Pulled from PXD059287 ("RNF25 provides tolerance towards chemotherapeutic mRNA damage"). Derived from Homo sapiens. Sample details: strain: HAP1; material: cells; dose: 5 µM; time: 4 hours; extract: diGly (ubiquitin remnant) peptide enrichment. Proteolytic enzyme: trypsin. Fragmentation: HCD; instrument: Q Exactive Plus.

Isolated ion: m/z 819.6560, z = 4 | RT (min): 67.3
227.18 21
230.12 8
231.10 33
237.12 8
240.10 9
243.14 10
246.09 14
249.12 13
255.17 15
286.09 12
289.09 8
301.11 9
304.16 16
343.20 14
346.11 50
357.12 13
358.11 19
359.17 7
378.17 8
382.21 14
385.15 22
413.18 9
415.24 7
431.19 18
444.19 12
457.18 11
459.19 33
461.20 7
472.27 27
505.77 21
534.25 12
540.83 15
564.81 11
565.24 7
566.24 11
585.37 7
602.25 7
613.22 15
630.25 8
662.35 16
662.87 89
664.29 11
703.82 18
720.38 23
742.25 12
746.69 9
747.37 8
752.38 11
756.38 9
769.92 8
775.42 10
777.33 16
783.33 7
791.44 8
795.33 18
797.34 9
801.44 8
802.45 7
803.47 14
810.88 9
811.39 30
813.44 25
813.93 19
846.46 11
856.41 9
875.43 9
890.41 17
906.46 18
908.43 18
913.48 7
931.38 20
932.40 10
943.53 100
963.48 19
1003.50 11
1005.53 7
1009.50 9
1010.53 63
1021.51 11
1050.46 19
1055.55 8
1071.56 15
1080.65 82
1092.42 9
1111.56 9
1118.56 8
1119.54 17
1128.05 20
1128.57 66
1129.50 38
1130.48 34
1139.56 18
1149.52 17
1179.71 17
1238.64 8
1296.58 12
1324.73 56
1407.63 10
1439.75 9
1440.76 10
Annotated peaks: 304.16: y2, 534.25: y4, 662.35: y5, 775.42: y6, 846.46: y7, 943.53: y8, 472.27: y8^2, 1071.56: y9, 564.81: y10^2, 1324.73: y12, 662.87: y12^2, 1439.75: y13, 720.38: y13^2, 769.92: y14^2, 813.44: y15^2, 906.46: y17^2, 963.48: y18^2, 1128.05: y21^2, 752.38: y21^3, 231.10: b2, 378.17: b3, 664.29: b6, 795.33: b7, 908.43: b8, 1021.51: b9, 1118.56: b10, 1111.56: y10-NH3, 1119.54: y21-NH3^2, 461.20: b4-H2O, 777.33: b7-H2O, 890.41: b8-H2O, 1003.50: b9-H2O, 301.11: int(NGE), 382.21: int(PVGQ), 415.24: int(GMIL), 444.19: int(PTMN), 630.25: int(PTMNGE), 1440.76: y13 13C
Candidate sequences:
* TEFTQGMILPTMNGESVDPVGQPALKTEER | very strong, 99%
Modifications: none
Calculated mass: 3274.5850 Da
Error: +3.0 ppm
Backbone bonds with an ion: 21 of 29
Observed mass: 3274.595 Da
Order not shown by the fragments: T1-E2, T4-G6, T11-M12, G14-E15, P19-V20, T27-E28, E29-R30